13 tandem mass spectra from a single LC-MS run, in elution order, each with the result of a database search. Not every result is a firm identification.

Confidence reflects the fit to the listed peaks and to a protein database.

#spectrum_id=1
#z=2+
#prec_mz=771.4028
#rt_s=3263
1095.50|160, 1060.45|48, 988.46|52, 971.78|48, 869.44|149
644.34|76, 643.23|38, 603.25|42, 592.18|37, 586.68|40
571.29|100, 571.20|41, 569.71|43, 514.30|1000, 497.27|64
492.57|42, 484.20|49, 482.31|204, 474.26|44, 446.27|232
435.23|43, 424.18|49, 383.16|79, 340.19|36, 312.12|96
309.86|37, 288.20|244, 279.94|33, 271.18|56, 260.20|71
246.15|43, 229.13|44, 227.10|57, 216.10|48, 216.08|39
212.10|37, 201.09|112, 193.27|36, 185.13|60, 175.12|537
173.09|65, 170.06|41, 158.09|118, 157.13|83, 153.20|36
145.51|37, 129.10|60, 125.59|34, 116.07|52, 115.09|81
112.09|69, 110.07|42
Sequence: ALDRDTPPGGDVTAR as its M+1 isotope - 0.75
Peak annotations: imm R-NH3 at 112.09; a2+ at 157.13; y1-NH3+ at 158.09; y1+ at 175.12; b2+ at 185.13; internal PGG at 212.10; y2-NH3+ at 229.13; y2+ at 246.15; internal PPGGD at 424.18; y9++ at 435.23; y4+ at 446.27; b5+ at 571.29; y9+ at 869.44; b11+ at 1095.50

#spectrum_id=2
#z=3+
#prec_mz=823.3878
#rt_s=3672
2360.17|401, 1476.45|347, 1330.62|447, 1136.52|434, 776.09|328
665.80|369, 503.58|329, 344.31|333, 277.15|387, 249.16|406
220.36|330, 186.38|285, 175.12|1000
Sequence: YLEADHGAAAHPPGSAGAGMASGSAGR as its M+2 isotope - 0.60
Peak annotations: y1+ at 175.12; a2+ at 249.16; b2+ at 277.15; b13++ at 665.80; b11+ at 1136.52; b13+ at 1330.62

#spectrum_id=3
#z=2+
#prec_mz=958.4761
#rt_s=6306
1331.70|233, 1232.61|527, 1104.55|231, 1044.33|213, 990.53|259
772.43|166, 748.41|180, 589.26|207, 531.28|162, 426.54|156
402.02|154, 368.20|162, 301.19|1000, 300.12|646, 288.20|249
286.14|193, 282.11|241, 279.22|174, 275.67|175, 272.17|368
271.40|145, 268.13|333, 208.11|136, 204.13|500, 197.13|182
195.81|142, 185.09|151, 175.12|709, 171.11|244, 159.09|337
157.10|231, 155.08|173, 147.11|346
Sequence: PSDPTSVQNGTILTNSER - 0.90
Cleavage: one end was not made by the enzyme
Peak annotations: a2+ at 157.10; y1+ at 175.12; b2+ at 185.09; internal PTS-H2O at 268.13; b3-H2O+ at 282.11; internal PTS at 286.14; b3+ at 300.12; y5-NH3+ at 589.26; y9+ at 990.53; y10+ at 1104.55; y11+ at 1232.61; y12+ at 1331.70

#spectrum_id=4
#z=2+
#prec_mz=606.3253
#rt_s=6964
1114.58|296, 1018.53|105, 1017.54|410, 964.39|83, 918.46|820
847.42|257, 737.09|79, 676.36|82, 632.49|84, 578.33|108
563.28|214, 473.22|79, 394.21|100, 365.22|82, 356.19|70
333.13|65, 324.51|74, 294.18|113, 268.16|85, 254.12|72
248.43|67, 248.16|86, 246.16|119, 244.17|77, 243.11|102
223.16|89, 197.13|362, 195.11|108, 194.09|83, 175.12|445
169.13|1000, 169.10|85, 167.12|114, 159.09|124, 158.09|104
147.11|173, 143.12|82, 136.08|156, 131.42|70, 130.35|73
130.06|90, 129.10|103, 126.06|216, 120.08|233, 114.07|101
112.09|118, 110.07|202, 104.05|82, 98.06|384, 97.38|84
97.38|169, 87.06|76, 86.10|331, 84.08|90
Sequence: PPVAGNIMWAR - 0.99
Organism: Chlamydomonas reinhardtii
Cleavage: one end was not made by the enzyme
Peak annotations: imm L/I at 86.10; imm N at 87.06; imm M at 104.05; imm R-NH3 at 112.09; y1-NH3+ at 158.09; imm W at 159.09; a2+ at 167.12; internal PV-CO at 169.13; y1+ at 175.12; b2+ at 195.11; internal PV at 197.13; internal AGN at 243.11; y2+ at 246.16; internal PVA at 268.16; b3+ at 294.18; internal AGNI at 356.19; b4+ at 365.22; y4+ at 563.28; y5+ at 676.36; y7+ at 847.42; y8+ at 918.46; y10+ at 1114.58

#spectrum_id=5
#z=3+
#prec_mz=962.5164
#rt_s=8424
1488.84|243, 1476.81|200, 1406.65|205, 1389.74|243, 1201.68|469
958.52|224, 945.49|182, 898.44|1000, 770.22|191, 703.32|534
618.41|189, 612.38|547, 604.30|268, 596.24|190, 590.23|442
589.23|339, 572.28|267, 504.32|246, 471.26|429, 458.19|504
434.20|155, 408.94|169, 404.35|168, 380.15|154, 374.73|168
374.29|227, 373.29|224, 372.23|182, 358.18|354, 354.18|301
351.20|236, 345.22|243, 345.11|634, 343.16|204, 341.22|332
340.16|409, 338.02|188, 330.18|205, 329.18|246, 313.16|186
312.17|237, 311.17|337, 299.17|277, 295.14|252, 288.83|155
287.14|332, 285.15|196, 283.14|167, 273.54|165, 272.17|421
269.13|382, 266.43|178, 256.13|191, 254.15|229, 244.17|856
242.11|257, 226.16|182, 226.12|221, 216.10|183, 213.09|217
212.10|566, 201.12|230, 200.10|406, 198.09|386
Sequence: AAGSAINAAAAASAVAQVTSPGGGHALPAVTPK as its M+1 isotope - 0.55 / AAGSAIN(+0.98)AAAAASAVAQVTSPGGGHALPAVTPK - 0.25 / AAGSAINAAAAASAVAQ(+0.98)VTSPGGGHALPAVTPK - 0.05
The 1 Da shift has two readings: isotope or deamidation.
Organism: Chlamydomonas reinhardtii
Peak annotations, taking the likeliest candidate: internal AGS-H2O at 198.09; b3+ at 200.10; internal PGG at 212.10; internal AGS at 216.10; y2-H2O+ at 226.16; internal SPG at 242.11; y2+ at 244.17; b4-H2O+ at 269.13; internal AAAA at 285.15; b4+ at 287.14; internal AIN at 299.17; internal QVT-H2O at 311.17; internal QVT at 329.18; a5+ at 330.18; b5-H2O+ at 340.16; internal TSPG at 343.16; y3+ at 345.22; b5+ at 358.18; b6+ at 471.26; y6+ at 612.38; y13+ at 1201.68; y15+ at 1389.74; y16+ at 1488.84

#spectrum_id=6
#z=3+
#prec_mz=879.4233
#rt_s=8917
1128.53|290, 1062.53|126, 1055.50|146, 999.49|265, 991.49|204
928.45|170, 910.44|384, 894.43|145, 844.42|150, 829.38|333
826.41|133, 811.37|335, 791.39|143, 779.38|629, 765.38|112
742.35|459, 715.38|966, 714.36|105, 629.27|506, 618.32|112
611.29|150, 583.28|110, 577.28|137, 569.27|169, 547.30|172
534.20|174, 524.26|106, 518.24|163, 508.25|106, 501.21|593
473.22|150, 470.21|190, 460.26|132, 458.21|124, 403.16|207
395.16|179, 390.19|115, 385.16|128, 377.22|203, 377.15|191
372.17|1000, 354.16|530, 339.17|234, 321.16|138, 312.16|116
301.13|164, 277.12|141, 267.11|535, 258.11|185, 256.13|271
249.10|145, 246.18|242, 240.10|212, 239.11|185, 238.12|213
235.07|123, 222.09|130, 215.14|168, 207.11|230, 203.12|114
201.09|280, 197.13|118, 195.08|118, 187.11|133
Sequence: AYHEQLSVAEITN(-17.03)AAFEPASM(+15.99)MVK - 0.60 / AYHEQLSVAEITN(-17.03)AAFEPASMM(+15.99)VK - 0.10
The fragments leave the site open.
Peak annotations, taking the likeliest candidate: internal SV at 187.11; internal IT-H2O at 197.13; internal AE at 201.09; a2+ at 207.11; internal IT at 215.14; internal SM(+15.99) at 235.07; internal PAS-H2O at 238.12; internal HE-CO at 239.11; internal N(-17.03)AA at 240.10; y2+ at 246.18; internal HE-H2O at 249.10; internal PAS at 256.13; internal EQ at 258.11; internal HE at 267.11; internal FE at 277.12; internal YH at 301.13; internal ITN(-17.03) at 312.16; b3-H2O+ at 354.16; b3+ at 372.17; y3+ at 377.22; y7++ at 390.19; internal HEQ at 395.16; internal PASM(+15.99) at 403.16; y4-CH4SO+ at 460.26; a4+ at 473.22; b4+ at 501.21; internal HEQL at 508.25; y4+ at 524.26; internal PASM(+15.99)M at 534.20; y5+ at 611.29; b5+ at 629.27; a6+ at 714.36; y7-CH4SO+ at 715.38; b6+ at 742.35; y7+ at 779.38; b15++ at 791.39; b7-H2O+ at 811.37; b7+ at 829.38; y8-CH4SO+ at 844.42; b8-H2O+ at 910.44; b8+ at 928.45; y9-CH4SO+ at 991.49; b9+ at 999.49; y9+ at 1055.50; y10-CH4SO+ at 1062.53; b10+ at 1128.53

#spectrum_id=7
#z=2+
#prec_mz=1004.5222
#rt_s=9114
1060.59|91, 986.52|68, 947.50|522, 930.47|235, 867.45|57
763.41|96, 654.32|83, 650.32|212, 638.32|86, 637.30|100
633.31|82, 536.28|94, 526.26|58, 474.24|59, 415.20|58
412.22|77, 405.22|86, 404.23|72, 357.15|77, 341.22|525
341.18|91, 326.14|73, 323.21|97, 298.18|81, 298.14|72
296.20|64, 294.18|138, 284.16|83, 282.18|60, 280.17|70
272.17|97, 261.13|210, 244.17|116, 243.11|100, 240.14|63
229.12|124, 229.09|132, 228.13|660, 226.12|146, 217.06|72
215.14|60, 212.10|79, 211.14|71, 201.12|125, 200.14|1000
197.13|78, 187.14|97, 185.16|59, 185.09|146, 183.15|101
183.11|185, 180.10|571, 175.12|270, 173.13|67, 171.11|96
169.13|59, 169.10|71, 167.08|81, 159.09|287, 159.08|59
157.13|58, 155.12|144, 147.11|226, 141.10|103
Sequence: NILM(+15.99)SSGDLLPSLNNQFK as its M+1 isotope - 0.99
Organism: Chlamydomonas reinhardtii
Peak annotations: y1+ at 147.11; internal PS-H2O at 167.08; internal SL-CO at 173.13; internal SL-H2O at 183.11; internal LP-CO at 183.15; internal PS at 185.09; a2+ at 200.14; internal SL at 201.12; internal LP at 211.14; b2+ at 228.13; internal NN at 229.09; internal DL at 229.12; internal NQ at 243.11; internal LM(+15.99) at 261.13; internal LPS-H2O at 280.17; y2+ at 294.18; internal LPS at 298.18; b3-H2O+ at 323.21; b3+ at 341.22; internal NNQ at 357.15; y3-H2O+ at 404.23; y3-NH3+ at 405.22; internal PSLNN at 526.26; y4+ at 536.28; y5-NH3+ at 633.31; y5+ at 650.32; internal PSLNNQ at 654.32; y6+ at 763.41; y8-NH3+ at 930.47; y8+ at 947.50; y9+ at 1060.59

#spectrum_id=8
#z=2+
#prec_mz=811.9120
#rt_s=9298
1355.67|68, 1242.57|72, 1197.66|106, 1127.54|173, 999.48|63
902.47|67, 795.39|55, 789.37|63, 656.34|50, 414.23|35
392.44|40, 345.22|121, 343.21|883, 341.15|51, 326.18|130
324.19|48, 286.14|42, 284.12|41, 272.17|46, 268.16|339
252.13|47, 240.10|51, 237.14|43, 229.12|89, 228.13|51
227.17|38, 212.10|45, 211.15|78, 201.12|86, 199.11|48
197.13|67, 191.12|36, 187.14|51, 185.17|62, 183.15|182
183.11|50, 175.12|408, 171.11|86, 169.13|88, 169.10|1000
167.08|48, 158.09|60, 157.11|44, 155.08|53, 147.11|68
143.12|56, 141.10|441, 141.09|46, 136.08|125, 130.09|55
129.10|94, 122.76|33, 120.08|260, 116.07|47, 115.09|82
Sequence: PAVLDGAVEQAGGDPAR - 0.85
Organism: Chlamydomonas reinhardtii
Cleavage: one end was not made by the enzyme
Peak annotations: a2+ at 141.10; internal AV-CO at 143.12; y1-H2O+ at 157.11; y1-NH3+ at 158.09; b2+ at 169.10; internal AV at 171.11; y1+ at 175.12; internal LD-CO at 201.12; internal GAV at 228.13; internal LD at 229.12; b3+ at 268.16; internal DPA at 284.12; internal LDG at 286.14; y3-NH3+ at 326.18; internal GDPA at 341.15; y3+ at 343.21; y10+ at 999.48; y12+ at 1127.54; y13+ at 1242.57

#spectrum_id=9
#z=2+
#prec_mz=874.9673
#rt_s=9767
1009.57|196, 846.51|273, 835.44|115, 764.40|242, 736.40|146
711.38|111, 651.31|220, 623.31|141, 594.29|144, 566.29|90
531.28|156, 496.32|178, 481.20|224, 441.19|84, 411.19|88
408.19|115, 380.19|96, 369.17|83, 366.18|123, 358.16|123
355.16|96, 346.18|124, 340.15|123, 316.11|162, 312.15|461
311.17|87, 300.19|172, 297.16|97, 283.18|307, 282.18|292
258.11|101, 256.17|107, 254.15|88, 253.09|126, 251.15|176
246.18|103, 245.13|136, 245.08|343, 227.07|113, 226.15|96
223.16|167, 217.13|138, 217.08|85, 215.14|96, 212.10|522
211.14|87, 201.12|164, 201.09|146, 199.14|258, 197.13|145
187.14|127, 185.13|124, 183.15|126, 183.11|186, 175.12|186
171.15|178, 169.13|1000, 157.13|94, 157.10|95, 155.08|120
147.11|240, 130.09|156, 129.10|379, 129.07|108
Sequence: GGPVDEALGLLDDHIVK as its M+1 isotope - 0.85
Peak annotations: y1-H2O+ at 129.10; y1-NH3+ at 130.09; y1+ at 147.11; b3+ at 212.10; y2+ at 246.18; a4+ at 283.18; b4+ at 311.17; b5-H2O+ at 408.19; y4+ at 496.32; y9+ at 1009.57

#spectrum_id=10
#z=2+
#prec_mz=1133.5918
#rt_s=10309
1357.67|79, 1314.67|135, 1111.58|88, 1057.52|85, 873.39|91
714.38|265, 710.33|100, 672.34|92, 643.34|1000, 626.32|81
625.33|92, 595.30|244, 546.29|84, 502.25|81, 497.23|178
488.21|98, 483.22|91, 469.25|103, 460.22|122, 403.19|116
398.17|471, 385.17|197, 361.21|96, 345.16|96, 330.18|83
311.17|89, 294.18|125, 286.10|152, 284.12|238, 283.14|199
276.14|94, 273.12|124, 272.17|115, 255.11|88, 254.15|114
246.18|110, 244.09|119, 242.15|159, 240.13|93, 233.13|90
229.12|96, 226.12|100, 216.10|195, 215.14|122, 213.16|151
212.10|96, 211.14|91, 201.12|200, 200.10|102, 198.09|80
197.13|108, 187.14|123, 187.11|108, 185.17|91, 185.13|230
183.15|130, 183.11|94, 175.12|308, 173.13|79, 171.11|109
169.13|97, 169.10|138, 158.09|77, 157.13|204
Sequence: ALGSQFSIFPADGFLAPGQDVK as its M+1 isotope - 0.90
Organism: Chlamydomonas reinhardtii
Peak annotations: a2+ at 157.13; b2+ at 185.13; internal APG at 226.12; b3+ at 242.15; internal ADG at 244.09; y2+ at 246.18; internal GSQ-H2O at 255.11; internal GSQ at 273.12; internal PGQ at 283.14; internal PAD at 284.12; b4-H2O+ at 311.17; y3+ at 361.21; internal PGQD at 398.17; internal PGQDV at 497.23; y5+ at 546.29; y6-H2O+ at 625.33; y6+ at 643.34; y7+ at 714.38; y13+ at 1314.67

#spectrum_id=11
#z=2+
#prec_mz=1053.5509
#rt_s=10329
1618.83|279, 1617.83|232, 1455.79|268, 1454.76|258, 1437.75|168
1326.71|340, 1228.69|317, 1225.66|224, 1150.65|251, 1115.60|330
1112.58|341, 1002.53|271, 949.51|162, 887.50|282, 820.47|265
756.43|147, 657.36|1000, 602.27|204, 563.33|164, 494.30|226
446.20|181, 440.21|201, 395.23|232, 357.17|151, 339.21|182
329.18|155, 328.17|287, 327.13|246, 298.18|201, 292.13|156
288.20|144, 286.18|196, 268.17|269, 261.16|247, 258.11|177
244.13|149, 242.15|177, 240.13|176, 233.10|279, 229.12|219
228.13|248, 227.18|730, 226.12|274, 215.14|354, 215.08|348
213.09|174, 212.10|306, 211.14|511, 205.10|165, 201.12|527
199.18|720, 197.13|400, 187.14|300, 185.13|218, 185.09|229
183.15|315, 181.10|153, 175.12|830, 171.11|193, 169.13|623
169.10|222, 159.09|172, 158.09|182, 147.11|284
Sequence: MTIAAYQTLYESAVAFGIR as its M+1 isotope - 0.99
Peak annotations: y1-NH3+ at 158.09; y1+ at 175.12; a2+ at 205.10; b2-H2O+ at 215.08; b2+ at 233.10; internal AVA at 242.15; y2+ at 288.20; b3-H2O+ at 328.17; internal SAVA at 329.18; y5+ at 563.33; y8+ at 820.47; y9+ at 949.51; y10+ at 1112.58; y11+ at 1225.66; y12+ at 1326.71; y13-NH3+ at 1437.75; y13+ at 1454.76; y14+ at 1617.83; y14+ isotope at 1618.83

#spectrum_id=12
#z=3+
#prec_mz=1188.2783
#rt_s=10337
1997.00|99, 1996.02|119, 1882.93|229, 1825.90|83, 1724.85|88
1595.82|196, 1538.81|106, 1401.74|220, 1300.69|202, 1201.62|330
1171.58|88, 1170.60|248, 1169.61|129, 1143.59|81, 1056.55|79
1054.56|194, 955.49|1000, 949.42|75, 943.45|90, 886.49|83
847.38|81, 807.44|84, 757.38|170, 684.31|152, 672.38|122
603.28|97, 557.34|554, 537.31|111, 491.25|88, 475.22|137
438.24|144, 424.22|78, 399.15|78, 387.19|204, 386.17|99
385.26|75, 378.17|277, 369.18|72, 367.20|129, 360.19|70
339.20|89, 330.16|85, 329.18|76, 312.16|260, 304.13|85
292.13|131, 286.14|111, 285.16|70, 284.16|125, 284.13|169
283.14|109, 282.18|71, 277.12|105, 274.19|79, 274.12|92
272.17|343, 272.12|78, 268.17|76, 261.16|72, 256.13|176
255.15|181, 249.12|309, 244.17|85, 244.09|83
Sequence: DTLGFSFLNGVDVSLLGTEGHTVFVPGEDTALPR as its M+2 isotope - 0.70 / DTLGFSFLN(+0.98)GVDVSLLGTEGHTVFVPGEDTALPR as its M+1 isotope - 0.30
The 1 Da shift has two readings: isotope or deamidation.
Organism: Chlamydomonas reinhardtii
Peak annotations, taking the likeliest candidate: y2-NH3+ at 255.15; internal FL at 261.16; internal GVD at 272.12; y2+ at 272.17; internal GFS-H2O at 274.12; internal ALP at 282.18; internal PGE at 284.13; internal LNG at 285.16; internal GFS at 292.13; b3-H2O+ at 312.16; b3+ at 330.16; b4-H2O+ at 369.18; y3+ at 385.26; internal NGVD at 386.17; b4+ at 387.19; internal PGED at 399.15; y5+ at 557.34; b6-H2O+ at 603.28; y6+ at 672.38; y9+ at 955.49; y10+ at 1054.56; b23-H2O++ at 1171.58; y11+ at 1201.62; y12+ at 1300.69; y13+ at 1401.74; y14+ at 1538.81; y15+ at 1595.82; y16+ at 1724.85; y17+ at 1825.90; y18+ at 1882.93; y19+ at 1996.02

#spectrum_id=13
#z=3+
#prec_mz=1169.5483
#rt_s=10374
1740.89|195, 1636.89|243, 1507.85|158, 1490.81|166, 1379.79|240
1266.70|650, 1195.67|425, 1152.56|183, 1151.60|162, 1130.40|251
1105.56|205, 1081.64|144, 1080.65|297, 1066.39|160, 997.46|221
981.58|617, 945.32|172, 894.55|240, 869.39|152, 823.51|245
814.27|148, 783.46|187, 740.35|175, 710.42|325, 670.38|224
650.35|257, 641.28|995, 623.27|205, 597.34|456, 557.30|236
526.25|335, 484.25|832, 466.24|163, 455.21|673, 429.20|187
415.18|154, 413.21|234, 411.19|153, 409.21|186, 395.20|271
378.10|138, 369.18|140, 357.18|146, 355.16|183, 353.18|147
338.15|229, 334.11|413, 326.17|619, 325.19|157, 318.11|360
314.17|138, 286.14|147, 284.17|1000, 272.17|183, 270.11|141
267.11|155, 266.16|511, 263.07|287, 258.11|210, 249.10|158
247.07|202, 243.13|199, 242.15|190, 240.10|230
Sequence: AM(+15.99)DMDSFMGQPDLEADVEQLADVSALLIAEHK as its M+1 isotope - 0.45 / AMDM(+15.99)DSFMGQPDLEADVEQLADVSALLIAEHK as its M+1 isotope - 0.35 / AMDMDSFM(+15.99)GQPDLEADVEQLADVSALLIAEHK as its M+1 isotope - 0.15
The fragments leave the site open.
Organism: Chlamydomonas reinhardtii
Peak annotations, taking the likeliest candidate: internal EQ-H2O at 240.10; internal QL at 242.15; internal LE at 243.13; internal DM at 247.07; internal EH-H2O at 249.10; internal EQ at 258.11; internal M(+15.99)D at 263.07; y2-H2O+ at 266.16; internal EH at 267.11; b3-CH4SO+ at 270.11; y2+ at 284.17; internal ADV at 286.14; internal LEA at 314.17; internal PDL at 326.17; b3+ at 334.11; internal AEH at 338.15; internal VEQ at 357.18; y3-H2O+ at 395.20; y3+ at 413.21; internal EADV at 415.18; internal DLEA at 429.20; internal PDLE at 455.21; y4-H2O+ at 466.24; y4+ at 484.25; internal PDLEA at 526.25; y5+ at 597.34; internal PDLEAD at 641.28; y6+ at 710.42; b7+ at 814.27; y7+ at 823.51; y8+ at 894.55; b8+ at 945.32; y9+ at 981.58; b10-CH4SO+ at 1066.39; y10+ at 1080.65; b10+ at 1130.40; y11+ at 1195.67; y12+ at 1266.70; y13+ at 1379.79; y14-NH3+ at 1490.81; y14+ at 1507.85; y15+ at 1636.89

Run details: The sample originates from Chlamydomonas reinhardtii. The study characterises the ciliary glycocalyx of Chlamydomonas reinhardtii, whose main component is the mucin-like glycoprotein FMG1B, using cryo-EM, cryo-ET and proteomics, and compares wild type with fmg1b and fmg1a-fmg1b mutants. The runs deposited here are in-source CID LC-MS/MS analyses of isolated cilia from the wild-type strain, used to identify N-glycosites of FMG1B. Sample details: strain: M32; genotype: wild type; material: isolated cilia. Enzyme used for proteolysis: trypsin. MS instrument: Q Exactive HF | fragmentation: HCD.